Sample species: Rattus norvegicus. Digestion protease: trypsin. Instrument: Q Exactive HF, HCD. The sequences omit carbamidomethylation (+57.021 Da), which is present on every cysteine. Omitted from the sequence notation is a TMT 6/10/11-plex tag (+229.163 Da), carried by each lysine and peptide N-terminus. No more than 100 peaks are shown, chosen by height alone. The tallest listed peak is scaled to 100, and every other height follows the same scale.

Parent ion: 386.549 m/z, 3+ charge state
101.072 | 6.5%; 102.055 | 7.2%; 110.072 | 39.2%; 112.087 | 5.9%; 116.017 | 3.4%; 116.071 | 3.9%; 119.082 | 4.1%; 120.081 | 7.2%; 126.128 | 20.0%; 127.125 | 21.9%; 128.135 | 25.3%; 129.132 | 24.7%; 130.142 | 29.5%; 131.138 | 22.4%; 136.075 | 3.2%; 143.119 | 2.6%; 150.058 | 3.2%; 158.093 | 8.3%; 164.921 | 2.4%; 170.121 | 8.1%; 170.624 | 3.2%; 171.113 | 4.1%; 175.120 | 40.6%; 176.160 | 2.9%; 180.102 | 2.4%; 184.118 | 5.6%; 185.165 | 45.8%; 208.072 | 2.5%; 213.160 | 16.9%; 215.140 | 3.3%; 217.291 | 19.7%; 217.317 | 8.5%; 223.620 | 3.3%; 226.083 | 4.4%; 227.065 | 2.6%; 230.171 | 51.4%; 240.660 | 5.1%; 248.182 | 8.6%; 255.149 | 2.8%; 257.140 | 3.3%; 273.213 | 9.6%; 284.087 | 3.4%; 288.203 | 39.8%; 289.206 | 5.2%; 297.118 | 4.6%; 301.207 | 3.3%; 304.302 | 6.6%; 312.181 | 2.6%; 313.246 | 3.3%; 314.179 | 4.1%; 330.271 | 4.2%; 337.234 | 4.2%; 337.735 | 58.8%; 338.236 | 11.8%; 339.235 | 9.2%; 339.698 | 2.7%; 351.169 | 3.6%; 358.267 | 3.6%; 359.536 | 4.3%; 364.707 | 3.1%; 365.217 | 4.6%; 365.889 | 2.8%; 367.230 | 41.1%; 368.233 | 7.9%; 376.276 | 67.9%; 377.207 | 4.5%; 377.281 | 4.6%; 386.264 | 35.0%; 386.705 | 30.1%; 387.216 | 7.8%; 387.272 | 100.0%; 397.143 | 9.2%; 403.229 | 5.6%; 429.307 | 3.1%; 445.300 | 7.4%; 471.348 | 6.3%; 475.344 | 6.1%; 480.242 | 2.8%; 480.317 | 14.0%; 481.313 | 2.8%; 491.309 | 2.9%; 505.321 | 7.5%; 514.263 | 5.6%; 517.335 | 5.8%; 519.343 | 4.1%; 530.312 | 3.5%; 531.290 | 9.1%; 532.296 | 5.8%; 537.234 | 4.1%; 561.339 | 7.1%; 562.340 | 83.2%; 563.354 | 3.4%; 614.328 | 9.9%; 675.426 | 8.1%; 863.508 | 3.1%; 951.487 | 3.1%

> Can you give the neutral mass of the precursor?
1156.625 Da, obtained as 3 × (m/z − 1.00728).

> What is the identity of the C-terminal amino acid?
Arginine (R)

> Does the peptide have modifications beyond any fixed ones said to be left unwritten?
Yes, report oxidation on M3.

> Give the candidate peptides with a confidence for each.
HLM[+15.9949]QDLR, very high

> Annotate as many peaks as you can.
cleaved tag 230.171
b1 367.230
y1 175.120
y2 288.203
H immonium 110.072
reporter ion 130.142
reporter ion 128.135
reporter ion 129.132
reporter ion 131.138
reporter ion 127.125
reporter ion 126.128
b2 480.317
y5-CH4SO 614.328
a1 339.235
y4 531.290
y1-NH3 158.093
b1 isotope 368.233
Q immonium 101.072
R-NH3 immonium 112.087
y4 isotope 532.296
y3 403.229
b1^2+ 184.118
y4-NH3 514.263
y2 isotope 289.206
b2^2+ 240.660
precursor-CH4SO^3+ 365.217
b3^2+ 314.179
b3-CH4SO 563.354
y4-H2O^2+ 257.140

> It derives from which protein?
Ribosome biogenesis protein BRX1 homolog (Brix1, Q4QQT6), residues 75 to 81 (other genes whose proteins hold it: 1).

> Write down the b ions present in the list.
b1, b2 and b3.